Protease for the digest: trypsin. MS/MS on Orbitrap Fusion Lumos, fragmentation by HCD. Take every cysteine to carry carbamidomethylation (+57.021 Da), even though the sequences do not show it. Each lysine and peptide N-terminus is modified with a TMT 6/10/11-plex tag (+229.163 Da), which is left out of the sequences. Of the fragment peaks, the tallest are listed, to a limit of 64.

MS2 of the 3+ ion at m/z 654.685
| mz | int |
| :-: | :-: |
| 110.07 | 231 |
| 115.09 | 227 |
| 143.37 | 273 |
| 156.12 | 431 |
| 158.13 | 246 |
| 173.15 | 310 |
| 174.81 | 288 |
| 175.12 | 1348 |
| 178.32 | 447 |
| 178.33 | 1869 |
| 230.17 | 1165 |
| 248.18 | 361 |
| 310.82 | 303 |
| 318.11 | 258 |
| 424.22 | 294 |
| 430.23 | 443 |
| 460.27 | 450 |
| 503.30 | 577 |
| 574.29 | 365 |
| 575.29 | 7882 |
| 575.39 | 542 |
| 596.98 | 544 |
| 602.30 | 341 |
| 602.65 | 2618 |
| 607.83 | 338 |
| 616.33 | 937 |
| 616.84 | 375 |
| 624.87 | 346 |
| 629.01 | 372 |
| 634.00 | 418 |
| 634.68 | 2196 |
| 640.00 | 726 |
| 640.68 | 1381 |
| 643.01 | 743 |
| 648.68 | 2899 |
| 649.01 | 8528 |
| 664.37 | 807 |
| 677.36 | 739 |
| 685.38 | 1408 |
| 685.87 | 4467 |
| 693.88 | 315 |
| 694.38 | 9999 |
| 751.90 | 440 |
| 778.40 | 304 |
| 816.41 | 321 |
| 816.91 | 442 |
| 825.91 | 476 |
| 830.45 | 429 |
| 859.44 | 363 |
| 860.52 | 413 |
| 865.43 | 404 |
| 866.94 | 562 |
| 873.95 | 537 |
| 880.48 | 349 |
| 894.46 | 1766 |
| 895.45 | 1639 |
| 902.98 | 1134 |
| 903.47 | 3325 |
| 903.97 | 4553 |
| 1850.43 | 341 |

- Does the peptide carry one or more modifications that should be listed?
  Negative.

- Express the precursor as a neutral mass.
  M = (m/z − 1.00728) × 3 = 1961.033 Da.

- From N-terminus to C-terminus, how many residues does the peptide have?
  12 residues long.

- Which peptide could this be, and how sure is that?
  #1 TEDQRNEEKAQR [0.99]

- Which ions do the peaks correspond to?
  y9²⁺ 694.38, parent-NH3³⁺ 649.01, b3 575.29, y9-NH3²⁺ 685.87, parent-H2O³⁺ 648.68, b11²⁺ 894.46, y9-H2O²⁺ 685.38, y1 175.12, whole tag 230.17, b2 460.27, b5²⁺ 430.23, y11²⁺ iso1 816.91, y10²⁺ 751.90, b10²⁺ 830.45, y5 860.52, b5 859.44, y11²⁺ 816.41

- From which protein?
  Guanine nucleotide-binding protein G(s) subunit alpha isoforms short (GNAS, P63092), residues 9 to 20.